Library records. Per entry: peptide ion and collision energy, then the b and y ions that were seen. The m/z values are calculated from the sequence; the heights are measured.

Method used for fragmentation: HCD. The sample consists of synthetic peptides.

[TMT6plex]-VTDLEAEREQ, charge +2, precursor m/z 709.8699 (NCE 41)
```
147.076 | 11 <y1>
276.119 | 3 <y2>
329.239 | 31 <b1>
430.286 | 10 <b2>
432.220 | 24 <y3>
545.313 | 100 <b3>
561.263 | 5 <y4>
572.314 | 6 <b8++>
632.300 | 30 <y5>
658.397 | 46 <b4>
761.342 | 7 <y6>
787.440 | 63 <b5>
858.477 | 25 <b6>
874.427 | 61 <y7>
987.520 | 15 <b7>
989.453 | 10 <y8>
1090.501 | 21 <y9>
```

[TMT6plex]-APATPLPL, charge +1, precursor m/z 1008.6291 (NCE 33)
```
229.155 | 55 <y2>
301.207 | 70 <b1>
342.239 | 3 <y3>
398.260 | 7 <b2>
439.292 | 13 <y4>
469.297 | 35 <b3>
540.339 | 4 <y5>
570.345 | 100 <b4>
667.398 | 3 <b5>
708.429 | 16 <y7>
780.482 | 49 <b6>
```

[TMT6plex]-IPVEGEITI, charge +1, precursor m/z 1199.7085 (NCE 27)
```
343.254 | 96 <b1>
440.307 | 4 <b2>
539.375 | 22 <b3>
661.340 | 2 <y6>
668.418 | 42 <b4>
725.440 | 8 <b5>
854.482 | 57 <b6>
857.461 | 100 <y8>
967.566 | 68 <b7>
1068.614 | 37 <b8>
```

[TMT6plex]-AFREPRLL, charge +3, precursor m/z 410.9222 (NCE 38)
```
132.102 | 17 <y1>
245.186 | 5 <y2>
249.674 | 2 <y4++>
301.207 | 54 <b1>
302.692 | 45 <b3++>
367.213 | 44 <b4++>
392.245 | 3 <y6++>
401.287 | 8 <y3>
415.740 | 13 <b5++>
448.276 | 34 <b2>
465.780 | 8 <y7++>
498.340 | 100 <y4>
627.382 | 13 <y5>
830.472 | 3 <b5>
```

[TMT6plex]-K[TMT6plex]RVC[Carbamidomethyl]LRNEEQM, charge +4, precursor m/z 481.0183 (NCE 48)
```
150.058 | 100 <y1>
248.515 | 9 <b2+++>
278.117 | 8 <y2>
294.218 | 17 <b1++>
334.881 | 10 <b4+++>
372.576 | 8 <b5+++>
421.802 | 11 <b3++>
424.609 | 24 <b6+++>
462.624 | 22 <b7+++>
501.818 | 11 <b4++>
505.638 | 13 <b8+++>
548.652 | 17 <b9+++>
558.360 | 23 <b5++>
```

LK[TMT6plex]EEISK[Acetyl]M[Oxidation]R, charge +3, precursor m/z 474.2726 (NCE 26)
```
175.119 | 8 <y1>
236.178 | 8 <b2++>
290.150 | 11 <y4++>
300.700 | 11 <b3++>
322.154 | 12 <y2>
346.692 | 17 <y5++>
365.221 | 35 <b4++>
421.763 | 5 <b5++>
465.279 | 4 <b6++>
471.349 | 60 <b2>
492.260 | 28 <y3>
579.292 | 100 <y4>
600.392 | 26 <b3>
654.363 | 12 <y8++>
692.376 | 38 <y5>
729.434 | 42 <b4>
821.419 | 8 <y6>
842.518 | 3 <b5>
950.461 | 5 <y7>
```

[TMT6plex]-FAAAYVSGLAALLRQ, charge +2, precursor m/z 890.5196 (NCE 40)
```
147.076 | 14 <y1>
303.178 | 7 <y2>
377.239 | 97 <b1>
448.276 | 95 <b2>
519.313 | 95 <b3>
529.346 | 6 <y4>
590.350 | 100 <b4>
600.383 | 9 <y5>
671.420 | 10 <y6>
753.413 | 87 <b5>
817.485 | 4 <b14++>
841.525 | 16 <y8>
852.482 | 31 <b6>
928.557 | 27 <y9>
939.514 | 14 <b7>
996.535 | 42 <b8>
1027.626 | 26 <y10>
1109.619 | 13 <b9>
1180.656 | 12 <b10>
1190.689 | 29 <y11>
1251.693 | 13 <b11>
1261.726 | 26 <y12>
1332.763 | 24 <y13>
1403.801 | 33 <y14>
```

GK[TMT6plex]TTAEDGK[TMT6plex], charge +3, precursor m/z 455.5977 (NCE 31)
```
217.152 | 6 <y2++>
258.671 | 1 <b3++>
274.666 | 2 <y3++>
339.187 | 1 <y4++>
376.276 | 21 <y1>
409.234 | 2 <b6++>
415.287 | 57 <b2>
433.297 | 94 <y2>
516.334 | 32 <b3>
548.324 | 100 <y3>
617.382 | 24 <b4>
677.367 | 66 <y4>
688.419 | 17 <b5>
748.404 | 37 <y5>
817.462 | 4 <b6>
849.452 | 2 <y6>
```

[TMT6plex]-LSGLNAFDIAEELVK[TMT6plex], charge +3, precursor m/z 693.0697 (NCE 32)
```
376.276 | 100 <y1>
430.286 | 4 <b2>
475.344 | 93 <y2>
487.308 | 5 <b3>
588.428 | 35 <y3>
600.392 | 13 <b4>
714.435 | 23 <b5>
717.471 | 23 <y4>
785.472 | 37 <b6>
846.513 | 27 <y5>
917.551 | 21 <y6>
932.540 | 12 <b7>
1047.567 | 86 <b8>
1160.651 | 21 <b9>
1231.688 | 12 <b10>
```

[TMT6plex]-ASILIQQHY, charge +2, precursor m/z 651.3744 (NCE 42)
```
301.207 | 8 <b1>
319.140 | 16 <y2>
388.239 | 29 <b2>
501.323 | 62 <b3>
614.407 | 100 <b4>
727.492 | 29 <b5>
855.550 | 13 <b6>
983.609 | 2 <b7>
```

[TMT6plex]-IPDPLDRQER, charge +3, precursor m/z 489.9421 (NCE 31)
```
175.119 | 3 <y1>
294.664 | 5 <y4++>
343.254 | 8 <b1>
457.246 | 100 <y7++>
555.334 | 42 <b3>
563.286 | 3 <y9++>
647.354 | 2 <b9++>
```

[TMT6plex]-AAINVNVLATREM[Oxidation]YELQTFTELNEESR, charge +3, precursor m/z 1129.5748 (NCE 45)
```
175.119 | 46 <y1>
262.151 | 55 <y2>
301.207 | 84 <b1>
372.244 | 100 <b2>
391.194 | 19 <y3>
485.328 | 48 <b3>
489.230 | 2 <y8++>
520.236 | 9 <y4>
599.371 | 100 <b4>
634.279 | 9 <y5>
676.914 | 7 <b11++>
698.440 | 44 <b5>
741.435 | 6 <b12++>
747.363 | 26 <y6>
812.483 | 65 <b6>
876.406 | 11 <y7>
911.551 | 31 <b7>
961.006 | 4 <b15++>
977.453 | 10 <y8>
1017.548 | 2 <b16++>
1024.635 | 13 <b8>
1095.672 | 8 <b9>
1124.522 | 12 <y9>
1196.720 | 5 <b10>
1225.570 | 10 <y10>
1353.628 | 4 <y11>
1466.712 | 5 <y12>
1595.755 | 2 <y13>
1758.818 | 2 <y14>
```

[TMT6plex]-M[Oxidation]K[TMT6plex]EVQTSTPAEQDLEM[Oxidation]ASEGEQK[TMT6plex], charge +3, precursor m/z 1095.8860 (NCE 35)
```
376.276 | 38 <y1>
377.206 | 4 <b1>
432.257 | 5 <b3++>
481.791 | 4 <b4++>
504.334 | 36 <y2>
545.820 | 14 <b5++>
596.344 | 16 <b6++>
633.377 | 11 <y3>
639.860 | 25 <b7++>
690.398 | 100 <y4>
774.429 | 14 <b10++>
819.441 | 35 <y5>
838.950 | 20 <b11++>
902.979 | 11 <b12++>
906.473 | 83 <y6>
953.949 | 10 <y15++>
960.493 | 42 <b13++>
962.575 | 7 <b4>
977.510 | 59 <y7>
1017.035 | 12 <b14++>
1081.556 | 19 <b15++>
1090.633 | 6 <b5>
1124.546 | 22 <y8>
1190.592 | 10 <b17++>
1191.681 | 9 <b6>
1253.588 | 15 <y9>
1278.713 | 11 <b7>
1366.672 | 12 <y10>
1379.760 | 26 <b8>
1481.699 | 8 <y11>
```